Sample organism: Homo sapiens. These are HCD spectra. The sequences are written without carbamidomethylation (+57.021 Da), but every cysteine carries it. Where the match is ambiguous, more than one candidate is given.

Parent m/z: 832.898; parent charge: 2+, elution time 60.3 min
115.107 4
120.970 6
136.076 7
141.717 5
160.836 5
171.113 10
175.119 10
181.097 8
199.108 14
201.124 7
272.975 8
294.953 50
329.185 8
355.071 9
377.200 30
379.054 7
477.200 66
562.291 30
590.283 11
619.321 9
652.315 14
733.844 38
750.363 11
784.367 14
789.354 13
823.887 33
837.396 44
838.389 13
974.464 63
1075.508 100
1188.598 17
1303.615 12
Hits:
  PTYDITHSMLEAMR, 0.99
Modifications: none
Molecular formula: C71H113N19O23S2
Matched intensity: 80%
Cleavages seen: 11 of 13
Protein match: Protein O-glucosyltransferase 3 (POGLUT3, Q7Z4H8)
Position in protein: 274-287
Protein's organism: Homo sapiens
Measured neutral mass: 1663.781 Da
Stretches of unproven order: L10-E11, A12-M13
Marked peaks: {"imm(Y)": 136.076, "a2": 171.113, "y1": 175.119, "b2-H2O": 181.097, "b2": 199.108, "y3": 377.200, "b4": 477.200, "a5": 562.291, "b5": 590.283, "y5": 619.321, "y11++": 652.315, "y12++": 733.844, "y6": 750.363, "y13++": 784.367, "precursor-H2O++": 823.887, "y7": 837.396, "y8": 974.464, "y9": 1075.508, "y10": 1188.598, "y11": 1303.615}